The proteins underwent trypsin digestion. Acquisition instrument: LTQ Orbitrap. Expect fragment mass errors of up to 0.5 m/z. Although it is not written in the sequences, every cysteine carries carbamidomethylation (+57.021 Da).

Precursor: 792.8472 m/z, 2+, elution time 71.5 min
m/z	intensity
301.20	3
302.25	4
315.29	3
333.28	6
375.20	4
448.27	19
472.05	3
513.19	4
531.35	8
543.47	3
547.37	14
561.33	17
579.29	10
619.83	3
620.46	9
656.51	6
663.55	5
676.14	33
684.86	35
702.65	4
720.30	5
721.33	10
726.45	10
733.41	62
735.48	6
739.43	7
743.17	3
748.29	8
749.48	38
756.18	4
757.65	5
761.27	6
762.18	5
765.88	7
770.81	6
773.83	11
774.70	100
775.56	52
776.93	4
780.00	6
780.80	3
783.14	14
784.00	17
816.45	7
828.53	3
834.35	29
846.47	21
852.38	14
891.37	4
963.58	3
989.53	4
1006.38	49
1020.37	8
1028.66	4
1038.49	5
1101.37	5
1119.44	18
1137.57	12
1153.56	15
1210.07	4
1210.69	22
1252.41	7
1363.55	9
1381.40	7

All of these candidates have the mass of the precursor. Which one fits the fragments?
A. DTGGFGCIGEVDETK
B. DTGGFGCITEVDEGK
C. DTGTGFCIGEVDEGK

Selected: C, DTGTGFCIGEVDEGK. Matched fragment ions of the b and y series: 5 for A, 12 for B and 20 for C.

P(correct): 99%
Peak identities:
| m/z | ion |
|---|---|
| 315.29 | y3-H2O |
| 333.28 | y3 |
| 375.20 | b4 |
| 448.27 | y4 |
| 547.37 | y5 |
| 561.33 | b6-H2O |
| 579.29 | b6 |
| 656.51 | y12^2 |
| 676.14 | y13-H2O^2 or y6 |
| 684.86 | y13^2 |
| 721.33 | b7-H2O |
| 726.45 | y14-H2O^2 |
| 733.41 | y7 |
| 735.48 | y14^2 |
| 739.43 | b7 |
| 784.00 | parent-H2O^2 |
| 828.53 | y8-H2O |
| 834.35 | b8-H2O |
| 846.47 | y8 |
| 852.38 | b8 |
| 891.37 | b9-H2O |
| 989.53 | y9-NH3 |
| 1006.38 | y9 |
| 1020.37 | b10-H2O |
| 1038.49 | b10 |
| 1119.44 | b11-H2O |
| 1137.57 | b11 |
| 1153.56 | y10 |
| 1210.69 | y11 |
| 1363.55 | b13-H2O |